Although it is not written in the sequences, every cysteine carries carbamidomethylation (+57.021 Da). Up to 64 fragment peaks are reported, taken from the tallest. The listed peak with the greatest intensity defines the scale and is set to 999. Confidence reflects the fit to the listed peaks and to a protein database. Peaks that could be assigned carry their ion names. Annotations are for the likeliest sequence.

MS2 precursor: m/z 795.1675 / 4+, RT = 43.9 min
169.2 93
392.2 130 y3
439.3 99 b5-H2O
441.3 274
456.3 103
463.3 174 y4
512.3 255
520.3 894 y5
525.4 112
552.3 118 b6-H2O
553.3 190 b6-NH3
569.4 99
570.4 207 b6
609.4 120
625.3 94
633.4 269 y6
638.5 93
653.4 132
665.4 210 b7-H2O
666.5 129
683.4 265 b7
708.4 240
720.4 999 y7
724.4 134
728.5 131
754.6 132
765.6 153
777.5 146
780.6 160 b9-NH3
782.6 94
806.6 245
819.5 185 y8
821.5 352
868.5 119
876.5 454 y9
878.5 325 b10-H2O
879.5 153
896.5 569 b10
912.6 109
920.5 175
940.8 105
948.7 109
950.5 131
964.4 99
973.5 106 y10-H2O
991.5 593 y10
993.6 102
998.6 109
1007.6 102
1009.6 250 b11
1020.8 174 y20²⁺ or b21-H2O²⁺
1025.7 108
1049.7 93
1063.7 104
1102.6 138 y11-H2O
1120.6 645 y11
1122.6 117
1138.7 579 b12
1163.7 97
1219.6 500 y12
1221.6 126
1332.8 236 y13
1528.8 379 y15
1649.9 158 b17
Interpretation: LGANTLIGGVLEPVEDAPVIVEDGVSLGAGCR (high)
Chemical formula: C137H229N37O47S; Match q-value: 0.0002; Measured neutral mass: 3176.641 Da; Residues whose order the peaks leave open: L1-L6, G8-V10, P13-A17, P18-V19, G30-R32

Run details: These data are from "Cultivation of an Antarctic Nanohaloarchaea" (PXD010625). Sample details: run type: fraction series; organism: Candidatus Nanohaloarchaeum antarcticus with Halorubrum lacusprofundi (enrichment co-culture); material: cells (whole cell protein extract); extract: SDS-PAGE gel slice, in-gel trypsin digest; fraction: gel slice below 52 kDa. Digest: trypsin. Instrument used: Orbitrap Fusion Lumos. The fragment scans are low resolution (about ±0.5 m/z).